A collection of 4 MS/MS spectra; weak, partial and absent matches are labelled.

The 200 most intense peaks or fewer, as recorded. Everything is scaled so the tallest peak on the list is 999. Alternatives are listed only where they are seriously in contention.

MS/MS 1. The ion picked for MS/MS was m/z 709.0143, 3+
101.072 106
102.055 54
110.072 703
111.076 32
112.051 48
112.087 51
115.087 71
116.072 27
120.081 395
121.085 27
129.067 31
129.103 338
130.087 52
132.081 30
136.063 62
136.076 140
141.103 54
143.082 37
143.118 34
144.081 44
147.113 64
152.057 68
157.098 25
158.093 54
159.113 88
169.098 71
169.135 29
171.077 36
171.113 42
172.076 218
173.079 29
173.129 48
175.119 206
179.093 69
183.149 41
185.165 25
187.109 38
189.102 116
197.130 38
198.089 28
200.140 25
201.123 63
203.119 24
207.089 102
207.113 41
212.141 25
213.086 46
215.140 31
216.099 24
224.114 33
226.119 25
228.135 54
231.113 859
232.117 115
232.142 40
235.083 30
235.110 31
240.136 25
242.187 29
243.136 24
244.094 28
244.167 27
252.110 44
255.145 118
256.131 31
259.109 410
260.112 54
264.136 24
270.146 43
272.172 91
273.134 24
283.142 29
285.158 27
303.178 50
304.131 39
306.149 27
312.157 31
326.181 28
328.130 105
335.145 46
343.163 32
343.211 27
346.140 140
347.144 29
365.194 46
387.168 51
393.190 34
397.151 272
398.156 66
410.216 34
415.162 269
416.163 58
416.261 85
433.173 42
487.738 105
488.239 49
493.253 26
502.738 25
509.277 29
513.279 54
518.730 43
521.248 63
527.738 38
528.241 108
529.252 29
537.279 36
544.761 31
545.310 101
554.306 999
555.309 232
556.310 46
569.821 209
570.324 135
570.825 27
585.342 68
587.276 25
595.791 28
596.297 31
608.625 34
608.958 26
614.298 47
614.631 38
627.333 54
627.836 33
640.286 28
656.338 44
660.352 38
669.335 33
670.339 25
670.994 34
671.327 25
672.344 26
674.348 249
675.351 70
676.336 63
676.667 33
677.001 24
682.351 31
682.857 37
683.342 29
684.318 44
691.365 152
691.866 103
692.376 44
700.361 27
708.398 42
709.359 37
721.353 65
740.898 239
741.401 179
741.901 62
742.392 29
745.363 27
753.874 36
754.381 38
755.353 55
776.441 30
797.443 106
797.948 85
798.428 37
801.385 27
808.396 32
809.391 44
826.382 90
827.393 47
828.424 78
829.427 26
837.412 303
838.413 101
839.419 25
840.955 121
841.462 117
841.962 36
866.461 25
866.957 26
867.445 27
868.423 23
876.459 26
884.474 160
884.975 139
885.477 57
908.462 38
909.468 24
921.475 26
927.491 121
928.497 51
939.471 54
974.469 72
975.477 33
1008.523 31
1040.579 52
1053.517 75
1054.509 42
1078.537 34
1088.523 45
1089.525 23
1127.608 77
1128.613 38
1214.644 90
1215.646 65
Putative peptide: unidentified

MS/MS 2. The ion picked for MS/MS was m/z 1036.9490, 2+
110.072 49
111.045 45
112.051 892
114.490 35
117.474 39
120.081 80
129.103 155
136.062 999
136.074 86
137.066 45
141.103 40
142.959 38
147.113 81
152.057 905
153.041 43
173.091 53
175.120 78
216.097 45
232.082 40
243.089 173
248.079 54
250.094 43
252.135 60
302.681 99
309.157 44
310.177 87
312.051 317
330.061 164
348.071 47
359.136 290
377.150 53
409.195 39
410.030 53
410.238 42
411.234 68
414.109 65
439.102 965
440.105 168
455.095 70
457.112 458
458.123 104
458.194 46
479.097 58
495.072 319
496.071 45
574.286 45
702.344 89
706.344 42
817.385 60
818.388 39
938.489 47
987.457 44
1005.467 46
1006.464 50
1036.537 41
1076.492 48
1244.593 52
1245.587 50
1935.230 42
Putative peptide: ATTNGTTTPAAS(ph)TN(deam)GAYTYK via the M+1 peak - toss-up, 50% or ATTN(deam)GTTTPAAS(ph)TNGAYTYK via the M+1 peak - long shot, 5% or something unlisted - toss-up, 45%
Labelled peaks (best match): y1-H2O (129.103), immonium Y (136.074), y1 (147.113), b2 (173.091), y2 (310.177), y4 (574.286), y6 (702.344), y7 (817.385), y7 isotope (818.388), b11 (987.457)

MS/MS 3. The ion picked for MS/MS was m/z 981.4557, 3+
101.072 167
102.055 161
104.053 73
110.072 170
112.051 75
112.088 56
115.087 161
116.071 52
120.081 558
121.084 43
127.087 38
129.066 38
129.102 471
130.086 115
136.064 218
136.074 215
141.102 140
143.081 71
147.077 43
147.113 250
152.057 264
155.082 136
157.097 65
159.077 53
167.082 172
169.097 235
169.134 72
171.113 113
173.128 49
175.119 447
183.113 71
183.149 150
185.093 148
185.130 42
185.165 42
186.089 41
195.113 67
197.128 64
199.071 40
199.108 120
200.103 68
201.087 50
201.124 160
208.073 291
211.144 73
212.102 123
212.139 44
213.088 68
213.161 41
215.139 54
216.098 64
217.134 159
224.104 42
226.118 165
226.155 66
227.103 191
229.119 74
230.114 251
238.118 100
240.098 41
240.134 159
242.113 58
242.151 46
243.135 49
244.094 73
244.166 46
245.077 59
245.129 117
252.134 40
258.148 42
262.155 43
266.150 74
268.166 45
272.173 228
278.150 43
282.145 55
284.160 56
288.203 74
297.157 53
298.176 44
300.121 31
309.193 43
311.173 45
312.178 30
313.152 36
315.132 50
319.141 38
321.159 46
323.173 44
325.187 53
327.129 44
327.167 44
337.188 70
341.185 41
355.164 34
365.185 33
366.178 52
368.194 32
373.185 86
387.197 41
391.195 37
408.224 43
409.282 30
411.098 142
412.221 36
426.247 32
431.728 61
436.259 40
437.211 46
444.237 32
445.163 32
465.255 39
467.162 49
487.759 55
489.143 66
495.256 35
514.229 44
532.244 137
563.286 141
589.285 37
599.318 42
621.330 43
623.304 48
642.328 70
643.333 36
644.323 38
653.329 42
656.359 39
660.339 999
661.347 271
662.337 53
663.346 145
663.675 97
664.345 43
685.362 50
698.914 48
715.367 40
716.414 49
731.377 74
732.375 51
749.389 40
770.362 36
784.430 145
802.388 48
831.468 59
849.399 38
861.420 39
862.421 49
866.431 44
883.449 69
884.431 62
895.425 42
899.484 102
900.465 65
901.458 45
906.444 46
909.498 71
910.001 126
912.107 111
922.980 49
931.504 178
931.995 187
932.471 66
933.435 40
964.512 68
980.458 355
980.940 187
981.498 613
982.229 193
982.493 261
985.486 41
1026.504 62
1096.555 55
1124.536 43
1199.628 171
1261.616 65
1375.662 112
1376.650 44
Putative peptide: RTPATASVFTNDNPFQAGS(ph)PAAPPSTMK via the M+1 peak - very likely, 85% or something unlisted - long shot, 15%
Modifications: phosphorylation on S19
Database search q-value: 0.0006
Taxon: Neurospora crassa
Labelled peaks: immonium Q (101.072), immonium M (104.053), immonium R-NH3 (112.088), immonium F (120.081), immonium F isotope (121.084), y1-H2O (129.102), y1-NH3 (130.086), y1 (147.113), int(PAA) (240.134), int(APP) (266.150), y2 (278.150), y5(2+) (282.145), int(DNP) (327.129), int(PAAP) (337.188), int(PATA) (341.185), int(PFQ) (373.185), b4 (426.247), y5 (563.286), y6-H2O (642.328), y6-H2O isotope (643.333), y6 (660.339), y6 isotope (661.347), b7 (685.362), y7 (731.377), y7 isotope (732.375), b8 (784.430), y17-H3PO4(2+) (849.399), b9 (931.504), y12-H3PO4 (1096.555), b12 (1261.616), b13 (1375.662)

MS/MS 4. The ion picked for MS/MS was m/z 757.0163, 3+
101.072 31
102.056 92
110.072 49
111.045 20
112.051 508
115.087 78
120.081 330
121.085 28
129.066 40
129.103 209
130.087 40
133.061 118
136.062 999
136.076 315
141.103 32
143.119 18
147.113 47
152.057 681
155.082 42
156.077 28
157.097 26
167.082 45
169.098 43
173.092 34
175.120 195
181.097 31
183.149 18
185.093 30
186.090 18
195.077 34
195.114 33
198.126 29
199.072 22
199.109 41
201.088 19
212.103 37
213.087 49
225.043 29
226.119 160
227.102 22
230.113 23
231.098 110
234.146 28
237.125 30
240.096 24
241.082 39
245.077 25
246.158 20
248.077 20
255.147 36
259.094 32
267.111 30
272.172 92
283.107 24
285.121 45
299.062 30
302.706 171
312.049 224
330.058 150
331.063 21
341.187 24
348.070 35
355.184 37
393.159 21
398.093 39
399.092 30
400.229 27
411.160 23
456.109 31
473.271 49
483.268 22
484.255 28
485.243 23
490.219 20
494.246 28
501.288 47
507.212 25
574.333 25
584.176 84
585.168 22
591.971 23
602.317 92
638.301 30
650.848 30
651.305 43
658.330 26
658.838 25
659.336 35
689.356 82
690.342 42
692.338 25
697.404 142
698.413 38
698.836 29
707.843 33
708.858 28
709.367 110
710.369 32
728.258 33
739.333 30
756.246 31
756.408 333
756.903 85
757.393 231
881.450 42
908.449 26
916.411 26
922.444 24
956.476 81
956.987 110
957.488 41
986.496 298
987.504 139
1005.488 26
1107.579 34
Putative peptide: EEPETRPQPPQDS(ph)PVTQPR via the M+1 peak - very likely, 90%
Modifications: phosphorylation on S13
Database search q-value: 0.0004
Taxon: Neurospora crassa
Labelled peaks: immonium Q (101.072), a1 (102.056), y1 (175.120), a2 (231.098), b2-H2O (241.082), y2-NH3 (255.147), b2 (259.094), y2 (272.172), y3 (400.229), y4-H2O (483.268), y4-NH3 (484.255), y8(2+) (490.219), y4 (501.288), y11-H3PO4(2+) (602.317), y11(2+) (651.305), y6 (697.404), y6 isotope (698.413), y8-H3PO4 (881.450), y17-H3PO4(2+) (956.476), y17(2+) (1005.488)

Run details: Sample: Neurospora crassa. The digest was prepared with trypsin. Source instrument: Q Exactive.